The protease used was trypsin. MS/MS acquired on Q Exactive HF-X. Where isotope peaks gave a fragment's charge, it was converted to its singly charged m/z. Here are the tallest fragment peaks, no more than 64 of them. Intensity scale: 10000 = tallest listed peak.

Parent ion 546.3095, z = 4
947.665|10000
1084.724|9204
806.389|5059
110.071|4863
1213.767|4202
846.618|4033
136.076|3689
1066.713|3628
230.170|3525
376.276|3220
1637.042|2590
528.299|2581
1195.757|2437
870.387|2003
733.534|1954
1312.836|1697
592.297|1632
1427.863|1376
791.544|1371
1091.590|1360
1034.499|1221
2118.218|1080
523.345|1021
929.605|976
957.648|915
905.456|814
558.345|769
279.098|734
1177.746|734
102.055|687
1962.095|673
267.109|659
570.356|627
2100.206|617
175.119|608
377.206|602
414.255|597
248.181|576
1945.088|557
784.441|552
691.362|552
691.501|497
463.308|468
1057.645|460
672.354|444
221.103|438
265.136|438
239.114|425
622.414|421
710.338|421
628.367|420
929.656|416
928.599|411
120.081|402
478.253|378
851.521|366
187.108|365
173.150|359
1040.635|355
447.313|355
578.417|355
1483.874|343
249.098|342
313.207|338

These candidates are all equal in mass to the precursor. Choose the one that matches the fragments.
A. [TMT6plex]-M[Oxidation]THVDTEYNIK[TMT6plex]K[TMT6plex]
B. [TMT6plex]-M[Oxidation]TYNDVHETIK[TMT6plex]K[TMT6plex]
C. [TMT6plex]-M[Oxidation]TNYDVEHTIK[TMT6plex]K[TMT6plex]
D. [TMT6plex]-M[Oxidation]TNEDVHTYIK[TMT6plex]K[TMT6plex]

C - [TMT6plex]-M[Oxidation]TNYDVEHTIK[TMT6plex]K[TMT6plex]. Count of matched b and y ions: 5 for A, 10 for B, 12 for C and 6 for D.

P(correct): 0.99
Explained peaks: 376.276 = y1, 733.534 = y2, 846.618 = y3, 947.665 = y4, 1084.724 = y5, 1213.767 = y6, 1312.836 = y7, 1427.863 = y8, 377.206 = b1, 478.253 = b2, 592.297 = b3, 870.387 = b5, 929.656 = y4-H2O, 1066.713 = y5-H2O, 1195.757 = y6-H2O, 414.255 = b2-CH4SO, 528.299 = b3-CH4SO, 691.362 = b4-CH4SO, 806.389 = b5-CH4SO, 905.456 = b6-CH4SO, 1034.499 = b7-CH4SO, 221.103 = int(HT-H2O), 239.114 = int(HT), 249.098 = int(EH-H2O), 267.109 = int(EH), 279.098 = int(YD), 102.055 = E immonium, 110.071 = H immonium, 136.076 = Y immonium, 230.170 = whole tag